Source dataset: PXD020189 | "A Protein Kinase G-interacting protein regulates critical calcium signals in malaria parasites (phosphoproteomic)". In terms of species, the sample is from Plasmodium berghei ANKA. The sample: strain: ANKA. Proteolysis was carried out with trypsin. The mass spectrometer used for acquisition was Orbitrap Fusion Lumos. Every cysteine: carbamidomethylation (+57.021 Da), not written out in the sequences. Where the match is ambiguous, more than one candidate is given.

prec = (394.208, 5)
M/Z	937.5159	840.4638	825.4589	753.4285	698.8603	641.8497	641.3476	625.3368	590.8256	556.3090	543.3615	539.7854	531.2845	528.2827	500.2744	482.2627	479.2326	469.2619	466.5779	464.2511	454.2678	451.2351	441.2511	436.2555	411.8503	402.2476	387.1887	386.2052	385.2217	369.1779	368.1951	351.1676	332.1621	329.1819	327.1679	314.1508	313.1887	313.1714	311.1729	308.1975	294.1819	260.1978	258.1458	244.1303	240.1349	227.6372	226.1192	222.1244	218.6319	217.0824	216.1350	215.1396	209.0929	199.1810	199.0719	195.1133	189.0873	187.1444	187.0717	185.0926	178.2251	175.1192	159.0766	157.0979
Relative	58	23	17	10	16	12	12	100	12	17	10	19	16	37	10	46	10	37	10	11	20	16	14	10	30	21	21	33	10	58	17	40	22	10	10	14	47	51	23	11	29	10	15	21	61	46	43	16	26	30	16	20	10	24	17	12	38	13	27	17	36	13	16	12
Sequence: EKEIADTDKPSKPSFFK
Confidence: 0.99
Mods: none
Formula: C89H139N21O29
Source protein: Multidrug resistance protein 1, putative (PBANKA_1237800, A0A509ANP8)
Precursor neutral mass: 1966.004 Da
Order not fixed by the main ion series: E1-K2, D8-K9, F16-K17
Annotated peaks: 159.08 [int AD-28]; 185.09 [b3-18^2]; 187.07 [int AD]; 189.09 [int DT-28]; 199.07 [int DT-18]; 216.14 [int SK]; 217.08 [int DT]; 240.13 [b2-18]; 244.13 [int DK]; 258.15 [b2]; 294.18 [y2]; 313.17 [y5^2]; 313.19 [int KPS]; 314.15 [int PSF-18]; 332.16 [int PSF]; 369.18 [b3-18]; 387.19 [b3]; 441.25 [y3]; 469.26 [y8^2]; 479.23 [int PSFF]; 482.26 [b4-18]; 500.27 [b4]; 528.28 [y4]; 590.83 [y10^2]; 625.34 [y5]; 641.35 [y11^2]; 641.85 [y11^2 iso1]; 698.86 [y12^2]; 753.43 [y6]; 840.46 [y7]; 937.52 [y8]